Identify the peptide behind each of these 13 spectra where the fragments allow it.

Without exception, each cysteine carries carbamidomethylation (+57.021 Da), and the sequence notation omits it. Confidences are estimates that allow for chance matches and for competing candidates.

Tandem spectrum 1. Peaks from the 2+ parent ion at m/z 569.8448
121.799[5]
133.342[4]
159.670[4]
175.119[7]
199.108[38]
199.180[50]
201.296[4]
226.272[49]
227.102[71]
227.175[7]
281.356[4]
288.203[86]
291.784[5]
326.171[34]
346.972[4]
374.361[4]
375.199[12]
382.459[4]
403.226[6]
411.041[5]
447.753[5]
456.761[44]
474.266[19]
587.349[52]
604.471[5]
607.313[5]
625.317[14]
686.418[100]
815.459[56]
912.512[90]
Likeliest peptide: LIPEVLADLR
Confidence: tentative, 50%
Also possible: LLPEVLADLR [tentative, 50%]
These differ only by I and L, which have the same mass.
Identified fragments for the first candidate: 175.12: y1, 199.11: internal PE-CO, 199.18: a2, 227.10: internal PE, 227.18: b2, 288.20: y2, 326.17: internal PEV, 403.23: y3, 447.75: y8-H2O++, 456.76: y8++, 474.27: y4, 587.35: y5, 625.32: internal PEVLAD, 686.42: y6, 815.46: y7, 912.51: y8

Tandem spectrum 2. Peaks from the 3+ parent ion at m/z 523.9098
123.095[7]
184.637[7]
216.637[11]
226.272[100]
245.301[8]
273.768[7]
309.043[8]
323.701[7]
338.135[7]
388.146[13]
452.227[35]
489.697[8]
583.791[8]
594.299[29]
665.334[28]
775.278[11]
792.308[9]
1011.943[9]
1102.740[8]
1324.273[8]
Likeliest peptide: SDNAMMAALAAAGYGR
Confidence: fairly confident, 90%
Identified fragments: 388.15: b4, 452.23: y4, 594.30: y6, 665.33: y7, 775.28: b8-NH3, 792.31: b8

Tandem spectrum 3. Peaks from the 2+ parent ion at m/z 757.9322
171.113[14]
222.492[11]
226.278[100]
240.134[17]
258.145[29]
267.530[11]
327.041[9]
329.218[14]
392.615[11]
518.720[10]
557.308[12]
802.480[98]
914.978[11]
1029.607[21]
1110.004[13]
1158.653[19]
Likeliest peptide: IGSVENIPAFIAGVK
Confidence: fairly confident, 90%
Identified fragments: 171.11: b2, 240.13: b3-H2O, 258.15: b3, 557.31: internal PAFIAG, 802.48: y8, 1029.61: y10, 1158.65: y11

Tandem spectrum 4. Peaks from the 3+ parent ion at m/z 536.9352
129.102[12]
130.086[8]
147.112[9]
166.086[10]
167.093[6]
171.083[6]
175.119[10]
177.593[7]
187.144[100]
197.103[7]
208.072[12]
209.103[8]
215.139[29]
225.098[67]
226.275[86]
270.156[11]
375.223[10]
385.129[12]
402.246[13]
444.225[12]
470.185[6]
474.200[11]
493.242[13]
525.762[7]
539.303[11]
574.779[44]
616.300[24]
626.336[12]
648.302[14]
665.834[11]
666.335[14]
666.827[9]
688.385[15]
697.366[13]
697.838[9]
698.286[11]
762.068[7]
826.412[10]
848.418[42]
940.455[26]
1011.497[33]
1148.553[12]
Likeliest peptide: TIVM[Oxidation]HANEASHVQR
Confidence: confident, 99%
Identified fragments: 175.12: y1, 187.14: a2, 197.10: internal SH-CO, 209.10: internal HA, 215.14: b2, 225.10: internal SH, 270.16: y4++, 402.25: y3, 539.30: y4, 574.78: y10++, 616.30: y11-CH4SO++, 626.34: y5, 648.30: y11++, 665.83: y12-CH4SO++, 666.34: y12-CH4SO++ M+1, 697.37: y6, 697.84: y12++, 826.41: y7, 940.46: y8, 1011.50: y9, 1148.55: y10

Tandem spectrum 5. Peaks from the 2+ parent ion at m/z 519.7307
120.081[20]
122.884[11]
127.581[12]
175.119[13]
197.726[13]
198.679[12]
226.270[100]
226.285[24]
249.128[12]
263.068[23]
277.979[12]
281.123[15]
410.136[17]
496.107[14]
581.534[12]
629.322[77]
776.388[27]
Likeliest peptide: M[Oxidation]DFPEVER
Confidence: fairly confident, 90%
Identified fragments: 120.08: Imm-F, 175.12: y1, 263.07: b2, 410.14: b3, 629.32: y5, 776.39: y6

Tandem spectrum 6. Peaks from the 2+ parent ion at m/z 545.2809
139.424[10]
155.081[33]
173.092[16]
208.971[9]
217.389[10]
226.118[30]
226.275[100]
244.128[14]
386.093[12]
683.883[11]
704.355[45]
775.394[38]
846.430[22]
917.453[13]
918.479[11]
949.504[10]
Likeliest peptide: ATAAAGAADATAK
Confidence: fairly confident, 90%
Identified fragments: 155.08: b2-H2O, 173.09: b2, 226.12: b3-H2O, 244.13: b3, 704.36: y8, 775.39: y9, 846.43: y10

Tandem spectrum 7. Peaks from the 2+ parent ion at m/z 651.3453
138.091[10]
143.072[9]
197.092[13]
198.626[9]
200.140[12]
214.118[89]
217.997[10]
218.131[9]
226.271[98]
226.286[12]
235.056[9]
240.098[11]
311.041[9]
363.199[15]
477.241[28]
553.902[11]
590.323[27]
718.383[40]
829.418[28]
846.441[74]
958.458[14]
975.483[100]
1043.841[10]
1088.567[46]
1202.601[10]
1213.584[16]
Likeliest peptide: VNIEQQINTSR
Confidence: confident, 99%
Identified fragments: 197.09: b2-NH3, 214.12: b2, 363.20: y3, 477.24: y4, 590.32: y5, 718.38: y6, 829.42: y7-NH3, 846.44: y7, 958.46: y8-NH3, 975.48: y8, 1088.57: y9, 1202.60: y10

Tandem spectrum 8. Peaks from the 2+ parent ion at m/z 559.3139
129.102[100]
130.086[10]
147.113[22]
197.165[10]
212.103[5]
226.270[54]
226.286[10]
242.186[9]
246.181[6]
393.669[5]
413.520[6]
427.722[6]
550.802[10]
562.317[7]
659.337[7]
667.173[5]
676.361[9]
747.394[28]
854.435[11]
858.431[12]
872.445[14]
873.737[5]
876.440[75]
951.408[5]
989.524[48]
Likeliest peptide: KLEANSQTVK
Confidence: confident, 99%
Identified fragments: 129.10: y1-H2O, 130.09: y1-NH3, 147.11: y1, 242.19: b2, 246.18: y2, 427.72: b8-H2O++, 550.80: precursor-NH3++, 562.32: y5, 659.34: y6-NH3, 676.36: y6, 747.39: y7, 854.44: b8-H2O, 858.43: y8-H2O, 872.45: b8, 876.44: y8, 989.52: y9

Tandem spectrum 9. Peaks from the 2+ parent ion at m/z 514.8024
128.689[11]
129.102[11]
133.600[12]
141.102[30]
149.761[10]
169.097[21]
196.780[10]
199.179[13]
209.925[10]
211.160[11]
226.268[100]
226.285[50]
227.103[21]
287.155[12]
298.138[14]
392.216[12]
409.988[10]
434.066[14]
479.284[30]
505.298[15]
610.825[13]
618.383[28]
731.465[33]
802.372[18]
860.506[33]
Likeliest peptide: APEILLGSTK
Confidence: confident, 99%
Identified fragments: 129.10: y1-H2O, 141.10: a2, 169.10: b2, 298.14: b3, 392.22: y4, 479.28: y9++, 505.30: y5, 618.38: y6, 731.47: y7, 860.51: y8

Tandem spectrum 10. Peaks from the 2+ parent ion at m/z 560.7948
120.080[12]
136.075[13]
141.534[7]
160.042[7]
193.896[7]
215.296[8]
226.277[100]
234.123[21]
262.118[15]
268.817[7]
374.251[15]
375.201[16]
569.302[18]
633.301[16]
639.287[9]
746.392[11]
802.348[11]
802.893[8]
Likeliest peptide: NFLLPNGM[Oxidation]AK
Confidence: fairly confident, 90%
Identified fragments: 120.08: Imm-F, 234.12: a2, 262.12: b2, 375.20: b3, 569.30: y6-CH4SO, 633.30: y6, 746.39: y7

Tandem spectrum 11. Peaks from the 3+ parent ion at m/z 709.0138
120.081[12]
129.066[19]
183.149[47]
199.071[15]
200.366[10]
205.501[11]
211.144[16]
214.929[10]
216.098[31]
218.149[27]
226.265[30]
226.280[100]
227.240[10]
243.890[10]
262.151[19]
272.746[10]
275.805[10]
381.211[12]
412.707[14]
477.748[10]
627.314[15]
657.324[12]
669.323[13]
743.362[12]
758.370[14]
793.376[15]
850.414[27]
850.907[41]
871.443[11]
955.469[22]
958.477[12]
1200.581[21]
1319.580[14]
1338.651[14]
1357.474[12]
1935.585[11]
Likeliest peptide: TNPINTFHNQSLTFEYAK
Confidence: confident, 99%
Identified fragments: 120.08: Imm-F, 199.07: b2-NH3, 216.10: b2, 218.15: y2, 381.21: y3, 657.32: y5, 669.32: y11++, 758.37: y6, 793.38: y13++, 850.41: y14++, 871.44: y7, 955.47: y16++, 958.48: y8, 1200.58: y10

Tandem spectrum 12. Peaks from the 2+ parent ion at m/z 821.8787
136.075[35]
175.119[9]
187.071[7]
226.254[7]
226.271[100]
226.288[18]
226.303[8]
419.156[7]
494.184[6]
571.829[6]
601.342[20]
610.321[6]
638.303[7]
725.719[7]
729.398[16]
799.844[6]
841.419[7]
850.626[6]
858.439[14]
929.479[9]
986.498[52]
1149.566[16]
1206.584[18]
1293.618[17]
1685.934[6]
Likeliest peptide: EGYSGYGAEQGQGALR
Confidence: confident, 99%
Identified fragments: 136.08: Imm-Y, 175.12: y1, 187.07: b2, 419.16: b4-H2O, 494.18: b5, 601.34: y6, 638.30: y13-H2O++, 729.40: y7, 841.42: y8-NH3, 858.44: y8, 929.48: y9, 986.50: y10, 1149.57: y11, 1206.58: y12, 1293.62: y13

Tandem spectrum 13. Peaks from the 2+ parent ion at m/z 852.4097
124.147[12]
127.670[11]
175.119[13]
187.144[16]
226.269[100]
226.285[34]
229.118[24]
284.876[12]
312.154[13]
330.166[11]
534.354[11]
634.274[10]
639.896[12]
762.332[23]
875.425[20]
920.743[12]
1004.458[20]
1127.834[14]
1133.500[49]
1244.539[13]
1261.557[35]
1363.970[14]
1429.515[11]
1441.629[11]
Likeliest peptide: VETLQEELQESQDR
Confidence: confident, 99%
Identified fragments: 175.12: y1, 229.12: b2, 312.15: b3-H2O, 330.17: b3, 634.27: y5, 762.33: y6, 875.43: y7, 1004.46: y8, 1133.50: y9, 1244.54: y10-NH3, 1261.56: y10

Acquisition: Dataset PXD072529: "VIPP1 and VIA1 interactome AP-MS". Species in the dataset: Synechocystis sp. PCC 6803 and Chlamydomonas reinhardtii. Proteolytic enzyme: trypsin. MS/MS fragmentation: HCD.